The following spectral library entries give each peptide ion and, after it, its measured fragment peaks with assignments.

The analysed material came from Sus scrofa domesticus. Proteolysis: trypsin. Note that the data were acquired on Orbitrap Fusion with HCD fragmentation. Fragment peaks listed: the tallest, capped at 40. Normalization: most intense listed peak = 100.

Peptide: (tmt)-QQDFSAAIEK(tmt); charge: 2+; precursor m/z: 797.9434
149.545 6
149.555 11
149.566 9
173.149 7
175.119 15
186.112 8
188.159 9
230.170 100 whole tag
248.180 35
273.212 7
301.243 6
330.234 8 a1
344.213 7
358.229 11 b1
376.276 39 y1
473.256 9
489.361 8
505.319 10 y2
572.397 6
601.315 20 b3
602.301 21
618.404 6 y3
701.440 13
744.423 8
744.924 13
757.409 6
757.916 6
765.924 98
789.432 8 prec-NH3++
816.466 7
830.410 21
906.452 6 b6
959.456 11
977.489 9 b7
994.573 10 y7
1101.560 6
1373.711 9
1375.724 8
1437.760 7
1439.759 8
Match confidence: confident, 98%

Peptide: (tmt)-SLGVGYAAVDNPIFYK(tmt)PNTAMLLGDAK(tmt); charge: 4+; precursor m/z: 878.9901
136.075 34 Y immonium
173.490 100
173.500 26
183.149 15 internal-PI-CO
211.143 8 internal-PI
230.170 39 whole tag
291.133 10
376.276 25 y1
386.262 9
403.734 15
439.252 24
447.313 41 y2
474.770 14
476.537 8
487.307 8 b3
524.306 9 y8++
562.340 10 y3
586.376 14 b4
619.361 56 y4
643.397 32 b5
660.375 16
668.397 15 internal-FYK(tmt)
732.444 18 y5
759.443 20
772.819 11
806.459 33 b6
845.530 14 y6
872.528 30
941.032 9
948.532 38 b8
1014.081 9 y14++
1014.572 15
1108.016 9
1142.511 8
1162.637 10 b10
1276.670 13 b11
1525.913 9
1591.381 8
1662.516 8
1945.400 11
Match confidence: confident, 99%

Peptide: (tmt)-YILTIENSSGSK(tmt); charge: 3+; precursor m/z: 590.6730
110.071 18
120.081 32
136.076 16 Y immonium
173.491 19
175.119 45
230.170 100 whole tag
248.181 25
294.218 20
336.762 24
350.760 31
365.239 13 a1
376.276 68 y1
386.297 29
393.234 27 b1
400.294 48
417.246 36
456.836 33
463.308 54 y2
491.303 15
506.318 42 b2
513.378 13
520.329 52 y3
527.802 13
562.340 17
576.392 17
577.900 13
607.361 35 y4
619.402 41 b3
642.357 14
678.928 41
694.393 14 y5
702.439 42 b4-H2O
720.449 73 b4
748.347 13
808.484 16
808.981 24
809.485 32
833.534 13 b5
861.431 18
974.513 20
Match confidence: confident, 99%